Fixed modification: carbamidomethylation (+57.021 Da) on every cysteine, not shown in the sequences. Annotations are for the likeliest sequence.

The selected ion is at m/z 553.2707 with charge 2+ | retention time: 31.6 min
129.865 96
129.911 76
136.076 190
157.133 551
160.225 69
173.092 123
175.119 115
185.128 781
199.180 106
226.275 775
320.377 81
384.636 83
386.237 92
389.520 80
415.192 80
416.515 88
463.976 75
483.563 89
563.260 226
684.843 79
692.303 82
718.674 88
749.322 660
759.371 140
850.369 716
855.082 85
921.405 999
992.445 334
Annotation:
mz,ion
157.133,a2
173.092,int. AT
175.119,y1
185.128,b2
415.192,y3-NH3
563.260,y4
692.303,y5
749.322,y6
850.369,y7
921.405,y8
992.445,y9
First choice: LAATGEMQER
Estimated confidence: confident
Mods: none; Precursor error: +3.2 ppm; Bond coverage: 7 of 9; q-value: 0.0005; Protein: Uncharacterized protein (CHLRE_12g497350v5, A0A2K3D3G3); Precursor neutral mass: 1104.527 Da

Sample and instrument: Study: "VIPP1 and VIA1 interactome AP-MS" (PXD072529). The study's record names Synechocystis sp. PCC 6803 and Chlamydomonas reinhardtii. Conditions of this sample: extract: co-immunoprecipitation eluate, in-gel trypsin digest. The proteins were cleaved with trypsin. Precursors were fragmented using HCD.